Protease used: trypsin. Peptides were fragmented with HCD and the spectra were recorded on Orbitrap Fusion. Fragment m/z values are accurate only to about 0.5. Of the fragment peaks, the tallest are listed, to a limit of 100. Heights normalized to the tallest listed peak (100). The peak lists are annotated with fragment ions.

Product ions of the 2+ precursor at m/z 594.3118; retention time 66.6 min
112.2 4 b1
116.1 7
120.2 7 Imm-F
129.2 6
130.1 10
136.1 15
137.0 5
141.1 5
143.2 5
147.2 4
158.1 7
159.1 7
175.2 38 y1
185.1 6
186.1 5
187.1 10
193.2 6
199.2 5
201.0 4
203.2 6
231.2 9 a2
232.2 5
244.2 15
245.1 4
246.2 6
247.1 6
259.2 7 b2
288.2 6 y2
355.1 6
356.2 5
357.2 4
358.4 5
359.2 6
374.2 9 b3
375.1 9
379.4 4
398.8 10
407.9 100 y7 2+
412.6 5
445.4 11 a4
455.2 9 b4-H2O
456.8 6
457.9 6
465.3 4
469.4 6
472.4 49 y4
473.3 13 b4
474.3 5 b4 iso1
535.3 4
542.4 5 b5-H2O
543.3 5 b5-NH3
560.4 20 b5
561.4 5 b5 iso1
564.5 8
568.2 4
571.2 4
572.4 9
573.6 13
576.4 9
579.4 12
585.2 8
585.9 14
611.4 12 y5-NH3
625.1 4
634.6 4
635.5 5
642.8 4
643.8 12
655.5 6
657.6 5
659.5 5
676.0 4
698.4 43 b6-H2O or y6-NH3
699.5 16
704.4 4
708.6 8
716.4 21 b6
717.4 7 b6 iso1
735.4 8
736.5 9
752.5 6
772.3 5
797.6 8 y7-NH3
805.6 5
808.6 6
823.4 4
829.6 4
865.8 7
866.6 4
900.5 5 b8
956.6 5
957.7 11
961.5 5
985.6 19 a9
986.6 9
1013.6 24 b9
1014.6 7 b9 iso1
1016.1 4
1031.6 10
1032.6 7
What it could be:
1. (-17.03)-QFDVSRPSLR - 99%
Formula: C52H82N16O16; Calculated monoisotopic mass: 1186.6095 Da; Explained intensity: 47%; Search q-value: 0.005